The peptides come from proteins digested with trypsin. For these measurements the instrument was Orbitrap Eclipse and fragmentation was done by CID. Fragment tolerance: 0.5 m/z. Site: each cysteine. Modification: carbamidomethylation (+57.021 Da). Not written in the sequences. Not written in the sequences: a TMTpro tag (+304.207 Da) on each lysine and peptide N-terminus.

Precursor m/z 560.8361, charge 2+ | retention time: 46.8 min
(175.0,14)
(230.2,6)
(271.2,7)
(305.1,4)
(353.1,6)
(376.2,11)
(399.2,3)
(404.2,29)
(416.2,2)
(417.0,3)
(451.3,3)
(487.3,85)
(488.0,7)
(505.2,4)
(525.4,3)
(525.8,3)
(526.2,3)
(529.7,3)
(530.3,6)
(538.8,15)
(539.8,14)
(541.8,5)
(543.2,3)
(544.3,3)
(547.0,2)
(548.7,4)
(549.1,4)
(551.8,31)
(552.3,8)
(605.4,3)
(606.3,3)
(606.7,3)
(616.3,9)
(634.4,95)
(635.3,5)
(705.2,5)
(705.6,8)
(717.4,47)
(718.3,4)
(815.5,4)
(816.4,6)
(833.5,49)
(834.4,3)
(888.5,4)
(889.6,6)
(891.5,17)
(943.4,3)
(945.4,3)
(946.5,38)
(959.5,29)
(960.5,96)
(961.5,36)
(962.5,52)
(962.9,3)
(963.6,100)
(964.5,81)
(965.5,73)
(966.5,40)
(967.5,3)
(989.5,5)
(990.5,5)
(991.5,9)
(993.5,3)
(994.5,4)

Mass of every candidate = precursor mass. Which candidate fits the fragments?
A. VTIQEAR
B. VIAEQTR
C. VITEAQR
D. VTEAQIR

D
For the b and y ions, the match counts are 6 for A, 4 for B, 4 for C and 11 for D.

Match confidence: very strong, 99%
Identified fragments: 175.0 y1 | 271.2 y2-NH3 | 376.2 a1 | 399.2 y3-NH3 | 404.2 b1 | 416.2 y3 | 487.3 y4 | 551.8 parent-H2O++ | 616.3 y5 | 634.4 b3 | 635.3 b3 M+1 | 717.4 y6 | 718.3 y6 M+1 | 816.4 b5-NH3 | 833.5 b5 | 834.4 b5 M+1 | 946.5 b6